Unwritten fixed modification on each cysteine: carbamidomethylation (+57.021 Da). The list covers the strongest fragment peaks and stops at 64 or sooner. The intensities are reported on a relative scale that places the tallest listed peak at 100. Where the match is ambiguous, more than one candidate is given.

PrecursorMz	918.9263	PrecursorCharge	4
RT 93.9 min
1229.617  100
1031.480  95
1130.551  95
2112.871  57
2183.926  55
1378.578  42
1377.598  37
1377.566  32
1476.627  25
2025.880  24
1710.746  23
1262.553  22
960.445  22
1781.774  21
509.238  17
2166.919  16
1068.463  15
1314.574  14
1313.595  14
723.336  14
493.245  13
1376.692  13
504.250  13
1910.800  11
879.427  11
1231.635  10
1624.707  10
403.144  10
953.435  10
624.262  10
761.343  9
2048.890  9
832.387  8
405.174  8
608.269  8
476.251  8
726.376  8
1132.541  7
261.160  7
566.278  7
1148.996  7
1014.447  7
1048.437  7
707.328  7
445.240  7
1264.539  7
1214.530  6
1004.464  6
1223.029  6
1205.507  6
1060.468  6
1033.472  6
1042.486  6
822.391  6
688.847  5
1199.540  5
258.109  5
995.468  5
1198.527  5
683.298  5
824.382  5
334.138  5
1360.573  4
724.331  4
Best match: FGEAVEQAQAVVFLASDEASFVN(deam)GHDMVVDGGM(ox)TK
ID confidence: 95%
PTMs: deamidation on N23 and oxidation on M33
Elemental formula: C159H242N40O56S2
Intensity explained: 80%
Protein: Uncharacterized protein (SMACR_05988, A0A8S8ZXA1)
Position in protein: 224-258
Order taken from the database: F1-E3, E6-Q7, S20-F21, G31-K35
What each peak is:
  509.24 y5
  624.26 y6
  723.34 y7
  822.39 y8
  953.44 y9
  1068.46 y10
  1205.51 y11
  1262.55 y12
  1377.57 y13
  1476.63 y14
  1710.75 y16
  1781.77 y17
  1910.80 y18
  2025.88 y19
  2112.87 y20
  2183.93 y21
  1149.00 y22^2+
  334.14 b3
  405.17 b4
  504.25 b5
  761.34 b7
  832.39 b8
  960.45 b9
  1031.48 b10
  1130.55 b11
  1229.62 b12
  1376.69 b13
  445.24 y5-64
  1004.46 y10-64
  1360.57 y13-17
  2048.89 y20-64
  1048.44 y20-17^2+
  2166.92 y21-17
  1014.45 b10-17
  476.25 a5
  258.11 int EQ
  261.16 int FL
  403.14 int ASDE
  1378.58 y13 isotope

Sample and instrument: Sample organism: Sordaria macrospora. Sample details: strain: R19027 (wild type); genotype: wild type; genome: PRJNA391581; material: mycelium; time: 7 days; medium: BMM liquid medium; method: trypsin digestion, pH 8. The digesting enzyme was trypsin.